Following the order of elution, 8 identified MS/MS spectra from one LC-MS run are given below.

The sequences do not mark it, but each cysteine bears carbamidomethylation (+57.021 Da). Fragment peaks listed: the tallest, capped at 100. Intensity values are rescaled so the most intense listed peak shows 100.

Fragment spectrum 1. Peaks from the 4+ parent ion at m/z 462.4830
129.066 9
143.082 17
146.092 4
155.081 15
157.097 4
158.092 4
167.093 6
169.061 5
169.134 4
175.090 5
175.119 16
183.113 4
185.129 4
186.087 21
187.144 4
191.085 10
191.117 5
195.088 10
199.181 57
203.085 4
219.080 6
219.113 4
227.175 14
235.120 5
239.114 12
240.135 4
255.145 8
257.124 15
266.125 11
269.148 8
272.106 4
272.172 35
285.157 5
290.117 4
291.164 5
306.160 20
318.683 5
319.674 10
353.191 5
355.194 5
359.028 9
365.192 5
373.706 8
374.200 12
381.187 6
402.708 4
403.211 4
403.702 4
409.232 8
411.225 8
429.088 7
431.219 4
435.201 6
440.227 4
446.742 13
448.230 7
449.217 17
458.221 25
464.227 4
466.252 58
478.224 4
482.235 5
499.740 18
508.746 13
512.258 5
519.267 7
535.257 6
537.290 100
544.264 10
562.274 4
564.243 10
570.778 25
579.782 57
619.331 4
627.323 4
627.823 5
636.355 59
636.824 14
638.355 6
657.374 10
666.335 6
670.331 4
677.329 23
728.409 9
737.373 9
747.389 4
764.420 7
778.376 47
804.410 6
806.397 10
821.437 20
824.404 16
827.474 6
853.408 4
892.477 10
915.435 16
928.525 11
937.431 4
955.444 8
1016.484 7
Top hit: GPVGHAFASMAGQVAGHPR 0.99
Monoisotopic mass: 1845.9057 Da; Intensity explained: 51%; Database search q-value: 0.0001; Source protein: Formaldehyde-activating enzyme (fae, A0ABX6EK34); Protein positions: 35-53
Assigned peaks:
ion	m/z
AG internal	129.066
b2	155.081
y1-NH3	158.092
GH-CO internal	167.093
MA-CO internal	175.090
y1	175.119
GQ internal	186.087
SM-CO internal	191.085
AF-CO internal	191.117
GH internal	195.088
MA internal	203.085
SM internal	219.080
AF internal	219.113
HP internal	235.120
y2-NH3	255.145
AGQ internal	257.124
GHA internal	266.125
y5^2+	269.148
ASM-H2O internal	272.106
y2	272.172
GQV internal	285.157
ASM internal	290.117
y6^2+	318.683
VGHA internal	365.192
y7-NH3^2+	374.200
y8-NH3^2+	402.708
b9-H2O^2+	403.702
y3	409.232
y8^2+	411.225
y9^2+	446.742
b5	448.230
y4	466.252
b10^2+	478.224
y10^2+	512.258
b6	519.267
y5	537.290
y6-NH3	619.331
y6	636.355
b7	666.335
b8	737.373
y7-NH3	747.389
y7	764.420
y8-NH3	804.410
b9-H2O	806.397
y8	821.437
b9	824.404
y9	892.477
b10-H2O	937.431
b10	955.444
Probably co-isolated: VGSTLTVAPHIYK, charge 3, m/z 462.60; its peaks: b2 157.097, y5 657.374, y6 728.409, y7 827.474, y8 928.525

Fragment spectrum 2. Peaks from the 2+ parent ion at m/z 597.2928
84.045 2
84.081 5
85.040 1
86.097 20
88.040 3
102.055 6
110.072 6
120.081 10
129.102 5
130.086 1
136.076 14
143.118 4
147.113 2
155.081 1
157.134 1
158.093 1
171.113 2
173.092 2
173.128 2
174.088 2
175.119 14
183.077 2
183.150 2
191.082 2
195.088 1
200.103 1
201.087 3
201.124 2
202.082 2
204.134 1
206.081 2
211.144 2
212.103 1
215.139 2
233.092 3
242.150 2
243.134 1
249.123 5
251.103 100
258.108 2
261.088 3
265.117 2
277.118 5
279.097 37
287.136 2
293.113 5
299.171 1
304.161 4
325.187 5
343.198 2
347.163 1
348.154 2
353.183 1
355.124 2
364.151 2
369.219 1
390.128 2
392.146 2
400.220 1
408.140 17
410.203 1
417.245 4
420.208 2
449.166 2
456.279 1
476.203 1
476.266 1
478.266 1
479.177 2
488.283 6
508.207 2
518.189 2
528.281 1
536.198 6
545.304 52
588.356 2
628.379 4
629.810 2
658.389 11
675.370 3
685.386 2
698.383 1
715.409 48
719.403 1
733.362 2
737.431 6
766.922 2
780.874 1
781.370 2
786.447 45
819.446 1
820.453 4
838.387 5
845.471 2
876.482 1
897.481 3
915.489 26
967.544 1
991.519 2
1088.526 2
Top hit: DYEAGIGALER 0.99
Monoisotopic mass: 1192.5724 Da; Intensity explained: 78%; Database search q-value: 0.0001
Assigned peaks:
ion	m/z
imm E-H2O	84.045
imm L/I	86.097
a1	88.040
imm E	102.055
imm Y	136.076
GI-CO internal	143.118
y1-NH3	158.093
GI internal	171.113
EA-CO internal	173.092
y1	175.119
EA-H2O internal	183.077
EA internal	201.087
LE-CO internal	215.139
AGI internal	242.150
LE internal	243.134
a2	251.103
EAG internal	258.108
b2-H2O	261.088
YE-CO internal	265.117
b2	279.097
y2-NH3	287.136
YE internal	293.113
AGIG internal	299.171
y2	304.161
YEA internal	364.151
b3-H2O	390.128
y3-NH3	400.220
b3	408.140
y3	417.245
b4	479.177
y4	488.283
a5	508.207
b5-H2O	518.189
y5-NH3	528.281
b5	536.198
y5	545.304
y6	658.389
y7-NH3	698.383
y7	715.409
y8	786.447
y9-H2O	897.481
y9	915.489

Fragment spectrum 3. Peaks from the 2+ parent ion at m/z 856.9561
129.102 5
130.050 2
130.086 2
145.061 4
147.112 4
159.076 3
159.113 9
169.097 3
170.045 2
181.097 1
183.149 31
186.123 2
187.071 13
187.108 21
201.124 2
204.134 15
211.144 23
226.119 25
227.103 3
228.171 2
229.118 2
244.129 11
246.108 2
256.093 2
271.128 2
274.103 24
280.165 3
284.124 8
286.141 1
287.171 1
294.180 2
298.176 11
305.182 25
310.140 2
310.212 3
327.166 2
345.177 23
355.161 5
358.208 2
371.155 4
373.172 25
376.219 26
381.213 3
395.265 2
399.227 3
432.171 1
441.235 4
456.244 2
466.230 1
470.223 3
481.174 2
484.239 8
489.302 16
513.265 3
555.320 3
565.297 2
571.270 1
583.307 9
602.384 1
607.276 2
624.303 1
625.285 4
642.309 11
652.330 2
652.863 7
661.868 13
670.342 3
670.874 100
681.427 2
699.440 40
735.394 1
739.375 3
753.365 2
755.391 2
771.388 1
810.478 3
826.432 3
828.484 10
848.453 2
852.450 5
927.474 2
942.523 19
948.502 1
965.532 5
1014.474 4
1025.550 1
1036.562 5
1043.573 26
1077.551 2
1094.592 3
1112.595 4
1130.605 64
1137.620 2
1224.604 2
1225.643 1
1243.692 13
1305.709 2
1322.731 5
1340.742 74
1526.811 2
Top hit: VSGEPLSTNEPILATGK 0.99
Monoisotopic mass: 1711.8992 Da; Intensity explained: 88%; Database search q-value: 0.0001
Assigned peaks:
ion	m/z
y1-H2O	129.102
y1-NH3	130.086
SG internal	145.061
y1	147.112
TG internal	159.076
a2	159.113
b2-H2O	169.097
PL-CO internal	183.149
y2-H2O	186.123
GE internal	187.071
b2	187.108
LS internal	201.124
y2	204.134
PL internal	211.144
b3-H2O	226.119
EP internal	227.103
b3	244.129
SGE-H2O internal	256.093
SGE internal	274.103
PLS-H2O internal	280.165
GEP internal	284.124
y3-H2O	287.171
PLS internal	298.176
y3	305.182
a4	345.177
b4-H2O	355.161
y4-H2O	358.208
SGEP internal	371.155
b4	373.172
y4	376.219
PILA internal	395.265
PLST internal	399.227
STNE internal	432.171
b5	470.223
y5	489.302
PLSTN internal	513.265
b6-H2O	565.297
b6	583.307
y6	602.384
PLSTNE internal	642.309
b7-H2O	652.330
y13-H2O^2+	661.868
b7	670.342
y13^2+	670.874
y7-H2O	681.427
y7	699.440
y14^2+	735.394
y15-NH3^2+	755.391
b8	771.388
y8-H2O	810.478
y8	828.484
y9	942.523
b10	1014.474
y10	1043.573
y11-H2O	1112.595
y11	1130.605
b12	1224.604
y12	1243.692
y13-H2O	1322.731
y13	1340.742
y15	1526.811

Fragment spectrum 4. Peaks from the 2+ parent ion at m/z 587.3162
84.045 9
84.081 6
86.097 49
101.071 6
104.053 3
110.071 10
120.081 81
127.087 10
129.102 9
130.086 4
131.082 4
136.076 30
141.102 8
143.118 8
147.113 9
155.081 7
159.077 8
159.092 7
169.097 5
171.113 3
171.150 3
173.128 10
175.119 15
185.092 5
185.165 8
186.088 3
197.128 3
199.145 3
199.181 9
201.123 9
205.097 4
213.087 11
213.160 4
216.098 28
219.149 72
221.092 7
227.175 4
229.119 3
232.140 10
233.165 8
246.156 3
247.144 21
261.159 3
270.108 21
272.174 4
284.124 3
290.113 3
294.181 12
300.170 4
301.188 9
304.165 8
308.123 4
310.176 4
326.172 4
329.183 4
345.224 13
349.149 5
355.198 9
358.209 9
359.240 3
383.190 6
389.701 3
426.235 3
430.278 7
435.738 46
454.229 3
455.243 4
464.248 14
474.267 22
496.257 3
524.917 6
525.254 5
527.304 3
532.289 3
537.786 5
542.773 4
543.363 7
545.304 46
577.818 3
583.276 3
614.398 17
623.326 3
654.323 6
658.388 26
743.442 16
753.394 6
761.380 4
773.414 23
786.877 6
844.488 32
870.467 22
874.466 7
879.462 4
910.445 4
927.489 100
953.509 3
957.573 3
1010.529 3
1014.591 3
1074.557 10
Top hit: VFGPDLAEIGR 0.99
Monoisotopic mass: 1172.6190 Da; Intensity explained: 60%; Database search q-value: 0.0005; Source protein: Efflux RND transporter permease subunit (EHO51_18580, A0A3G8MCB0); Protein positions: 685-695
Assigned peaks:
ion	m/z
imm E-H2O	84.045
imm L/I	86.097
imm F	120.081
GP-CO internal	127.087
IG-CO internal	143.118
GP internal	155.081
IG internal	171.113
y1	175.119
PD-CO internal	185.092
DL-CO internal	201.123
FG internal	205.097
PD internal	213.087
a2	219.149
DL internal	229.119
y2	232.140
b2	247.144
GPD internal	270.108
b3	304.165
PDL internal	326.172
y3	345.224
GPDL internal	383.190
y8^2+	435.738
y9-H2O^2+	455.243
y9^2+	464.248
y4	474.267
y10^2+	537.786
y5	545.304
y6	658.388
y7	773.414
y8	870.467
y9	927.489
y10	1074.557
Probably co-isolated: TGGLTEALALAR, charge 2, m/z 586.83; its peaks: b2 159.077, b3 216.098, y2 246.156, b4 329.183, y3 359.240, y4 430.278, y5 543.363, y6 614.398, y7 743.442, y8 844.488, y9 957.573, y10 1014.591

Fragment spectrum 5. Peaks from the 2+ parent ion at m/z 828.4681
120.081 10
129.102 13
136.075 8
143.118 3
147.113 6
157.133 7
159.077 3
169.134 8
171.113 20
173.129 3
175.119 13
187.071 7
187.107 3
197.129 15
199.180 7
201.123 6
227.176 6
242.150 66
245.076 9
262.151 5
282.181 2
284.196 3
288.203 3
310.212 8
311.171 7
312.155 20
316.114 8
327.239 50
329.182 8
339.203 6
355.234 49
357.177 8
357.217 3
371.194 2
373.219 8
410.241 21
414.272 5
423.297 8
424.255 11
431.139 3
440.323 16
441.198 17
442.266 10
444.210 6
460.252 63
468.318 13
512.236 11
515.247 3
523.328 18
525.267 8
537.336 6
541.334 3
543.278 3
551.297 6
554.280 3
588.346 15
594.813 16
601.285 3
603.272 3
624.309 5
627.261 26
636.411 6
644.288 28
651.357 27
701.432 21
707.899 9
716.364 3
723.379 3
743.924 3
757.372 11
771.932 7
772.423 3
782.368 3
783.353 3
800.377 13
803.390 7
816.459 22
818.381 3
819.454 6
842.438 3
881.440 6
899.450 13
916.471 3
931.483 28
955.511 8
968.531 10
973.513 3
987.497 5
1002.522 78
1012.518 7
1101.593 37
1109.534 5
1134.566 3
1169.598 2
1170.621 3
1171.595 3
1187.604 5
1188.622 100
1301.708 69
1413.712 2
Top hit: LGAILSVADDLKPTSR 0.99
Monoisotopic mass: 1654.9254 Da; Intensity explained: 62%; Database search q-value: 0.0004
Assigned peaks:
ion	m/z
a2	143.118
AD-CO internal	159.077
b2	171.113
LS-CO internal	173.129
y1	175.119
AD internal	187.071
SV internal	187.107
IL-CO internal	199.180
LS internal	201.123
IL internal	227.176
b3	242.150
y2	262.151
a4	327.239
b4	355.234
a5	440.323
y4	460.252
b5	468.318
b6-H2O	537.336
y10^2+	551.297
y5	588.346
y11^2+	594.813
b7-H2O	636.411
y12^2+	651.357
y6	701.432
y13^2+	707.899
y15^2+	771.932
y7	816.459
y8	931.483
b10	955.511
y9	1002.522
y10	1101.593
y11-H2O	1170.621
y11-NH3	1171.595
y11	1188.622
y12	1301.708

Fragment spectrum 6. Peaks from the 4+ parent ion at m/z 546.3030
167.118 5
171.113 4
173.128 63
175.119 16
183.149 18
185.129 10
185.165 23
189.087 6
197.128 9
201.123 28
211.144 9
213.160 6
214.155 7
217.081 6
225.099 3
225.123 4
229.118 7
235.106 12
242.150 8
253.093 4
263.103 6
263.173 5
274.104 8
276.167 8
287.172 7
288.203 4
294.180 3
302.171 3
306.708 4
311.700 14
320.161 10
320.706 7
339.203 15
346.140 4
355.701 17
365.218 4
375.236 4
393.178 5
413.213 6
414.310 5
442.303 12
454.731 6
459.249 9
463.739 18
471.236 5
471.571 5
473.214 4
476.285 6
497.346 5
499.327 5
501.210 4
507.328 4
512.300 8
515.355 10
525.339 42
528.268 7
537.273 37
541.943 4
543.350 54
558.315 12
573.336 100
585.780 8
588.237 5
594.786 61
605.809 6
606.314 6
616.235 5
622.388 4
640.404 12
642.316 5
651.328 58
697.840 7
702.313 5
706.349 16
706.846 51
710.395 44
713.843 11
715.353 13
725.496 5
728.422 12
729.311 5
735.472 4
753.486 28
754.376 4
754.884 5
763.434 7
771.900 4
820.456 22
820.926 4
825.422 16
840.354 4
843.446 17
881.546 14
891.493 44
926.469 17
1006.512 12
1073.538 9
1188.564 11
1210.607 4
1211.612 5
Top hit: KISITPLQLDFTDHPTVTR 0.99
Monoisotopic mass: 2181.1794 Da; Intensity explained: 66%; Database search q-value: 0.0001; Source protein: 5'-nucleotidase SurE (surE, A0A3G8M6Y2); Protein positions: 230-248
Assigned peaks:
ion	m/z
y1	175.119
PL-CO internal	183.149
TD-CO internal	189.087
PL internal	211.144
LQ-CO internal	214.155
TD internal	217.081
DH-CO internal	225.099
LD internal	229.118
DF-CO internal	235.106
LQ internal	242.150
DH internal	253.093
DF internal	263.103
b5-H2O^2+	263.173
y2	276.167
y5^2+	287.172
SIT internal	302.171
b6-H2O^2+	311.700
b6^2+	320.706
PLQ internal	339.203
y6^2+	355.701
y3	375.236
y7^2+	413.213
a4	414.310
b4	442.303
y8-H2O^2+	454.731
y8^2+	463.739
y4	476.285
FTDH internal	501.210
a5	515.355
b5-H2O	525.339
y9-H2O^2+	528.268
y9^2+	537.273
b5	543.350
y5	573.336
y10-H2O^2+	585.780
y10^2+	594.786
b6-H2O	622.388
b6	640.404
y11^2+	651.328
y12-H2O^2+	706.349
y12-NH3^2+	706.846
y6	710.395
y12^2+	715.353
a7	725.496
b7-H2O	735.472
b7	753.486
y13^2+	771.900
y7	825.422
b8	881.546
y8	926.469
y9	1073.538
y10	1188.564
Probably co-isolated: SLAGGLDIAFK, charge 2, m/z 546.31; its peaks: b2 201.123, y2 294.180, y3 365.218, y7 763.434, y8 820.456, y9 891.493

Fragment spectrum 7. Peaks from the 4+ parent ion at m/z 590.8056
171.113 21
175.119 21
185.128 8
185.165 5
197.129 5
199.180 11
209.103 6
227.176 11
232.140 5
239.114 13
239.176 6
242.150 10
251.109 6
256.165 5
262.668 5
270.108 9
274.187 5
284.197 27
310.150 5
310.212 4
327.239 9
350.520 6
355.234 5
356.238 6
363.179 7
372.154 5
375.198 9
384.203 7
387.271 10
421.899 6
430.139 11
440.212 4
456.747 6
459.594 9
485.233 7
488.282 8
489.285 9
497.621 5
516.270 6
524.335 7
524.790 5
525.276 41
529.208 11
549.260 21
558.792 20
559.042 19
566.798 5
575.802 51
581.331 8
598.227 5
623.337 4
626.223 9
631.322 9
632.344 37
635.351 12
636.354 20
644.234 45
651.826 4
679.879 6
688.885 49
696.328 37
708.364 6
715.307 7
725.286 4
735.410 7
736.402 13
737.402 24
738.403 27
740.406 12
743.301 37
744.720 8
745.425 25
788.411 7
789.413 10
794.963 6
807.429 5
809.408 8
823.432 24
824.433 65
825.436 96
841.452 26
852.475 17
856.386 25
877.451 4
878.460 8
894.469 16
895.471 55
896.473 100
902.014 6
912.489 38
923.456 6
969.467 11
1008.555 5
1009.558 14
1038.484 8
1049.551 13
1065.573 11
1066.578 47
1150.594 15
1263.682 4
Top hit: GAPGDCVDVILITHATSEHLVR 0.99
Monoisotopic mass: 2359.1954 Da; Intensity explained: 50%; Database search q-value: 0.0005
Assigned peaks:
ion	m/z
y1	175.119
IL-CO internal	199.180
HA internal	209.103
IL internal	227.176
TH internal	239.114
y4^2+	262.668
PGD internal	270.108
y2	274.187
THA internal	310.150
y9^3+	350.520
y10^3+	384.203
y3	387.271
y11^3+	421.899
PGDC internal	430.139
y8^2+	456.747
y12^3+	459.594
y9-H2O^2+	516.270
y4	524.335
y9^2+	525.276
PGDCV internal	529.208
y20^4+	558.792
y20^4+ 13C	559.042
y10-H2O^2+	566.798
y10^2+	575.802
y11-H2O^2+	623.337
y11^2+	632.344
y5-NH3	636.354
PGDCVD internal	644.234
y12-H2O^2+	679.879
y12^2+	688.885
y6	740.406
y20^3+	744.720
y13^2+	745.425
y14^2+	794.963
y7-H2O	823.432
y7-NH3	824.433
y7	841.452
y15^2+	852.475
y8-H2O	894.469
y8-NH3	895.471
y16^2+	902.014
y8	912.489
y9	1049.551
y10	1150.594
y11	1263.682

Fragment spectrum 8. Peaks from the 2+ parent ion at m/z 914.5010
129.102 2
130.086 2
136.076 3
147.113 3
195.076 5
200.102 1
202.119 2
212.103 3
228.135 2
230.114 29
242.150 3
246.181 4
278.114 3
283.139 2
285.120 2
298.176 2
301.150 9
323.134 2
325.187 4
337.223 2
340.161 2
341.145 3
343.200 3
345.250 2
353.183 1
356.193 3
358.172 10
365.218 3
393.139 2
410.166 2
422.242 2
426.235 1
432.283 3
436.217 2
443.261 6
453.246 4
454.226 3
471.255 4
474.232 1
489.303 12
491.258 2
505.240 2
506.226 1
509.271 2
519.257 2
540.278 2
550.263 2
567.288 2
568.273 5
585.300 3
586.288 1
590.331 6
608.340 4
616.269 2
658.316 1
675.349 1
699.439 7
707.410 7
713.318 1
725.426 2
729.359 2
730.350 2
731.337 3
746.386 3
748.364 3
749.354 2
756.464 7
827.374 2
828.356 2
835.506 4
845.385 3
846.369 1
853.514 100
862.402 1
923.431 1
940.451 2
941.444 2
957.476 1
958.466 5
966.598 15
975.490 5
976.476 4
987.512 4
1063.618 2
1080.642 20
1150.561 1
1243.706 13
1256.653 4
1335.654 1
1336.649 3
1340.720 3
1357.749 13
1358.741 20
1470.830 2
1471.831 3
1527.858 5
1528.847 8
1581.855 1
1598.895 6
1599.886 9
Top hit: TQAGLNYNLPGPIGSVVK 0.99
Monoisotopic mass: 1826.9890 Da; Intensity explained: 80%; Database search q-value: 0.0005; Source protein: Protein HflK (hflK, A0ABX6EL33); Protein positions: 100-117
Assigned peaks:
ion	m/z
y1-H2O	129.102
y1-NH3	130.086
imm Y	136.076
y1	147.113
QA internal	200.102
a2	202.119
b2-H2O	212.103
LN internal	228.135
b2	230.114
AGL internal	242.150
y2	246.181
NY internal	278.114
b3-H2O	283.139
b3	301.150
NLP internal	325.187
b4-H2O	340.161
b4-NH3	341.145
GSVV internal	343.200
y3	345.250
AGLN internal	356.193
b4	358.172
LPGP internal	365.218
PGPIG internal	422.242
y4	432.283
a5	443.261
b5-H2O	453.246
b5-NH3	454.226
b5	471.255
y5	489.303
LNYN internal	505.240
PGPIGS internal	509.271
b6-H2O	567.288
b6-NH3	568.273
b6	585.300
y7	699.439
b7-H2O	730.350
b7-NH3	731.337
b7	748.364
y8	756.464
y9-H2O	835.506
b8-NH3	845.385
y9	853.514
b8	862.402
b9-H2O	957.476
b9-NH3	958.466
y10	966.598
b9	975.490
y11-NH3	1063.618
y11	1080.642
y12	1243.706
y13-NH3	1340.720
y13	1357.749
y13 13C	1358.741
y14	1470.830
y14 13C	1471.831
y15	1527.858
y16-NH3	1581.855
y16	1598.895
y16 13C	1599.886

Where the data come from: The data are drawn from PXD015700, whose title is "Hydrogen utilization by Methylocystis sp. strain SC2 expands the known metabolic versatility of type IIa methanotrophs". Organism: Methylocystis hydrogenophila. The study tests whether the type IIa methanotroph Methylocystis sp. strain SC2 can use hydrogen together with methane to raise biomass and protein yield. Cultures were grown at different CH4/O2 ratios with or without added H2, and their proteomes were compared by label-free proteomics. Recorded for this sample: strain: SC2; material: cells. Digestion: trypsin. Source instrument: Q Exactive.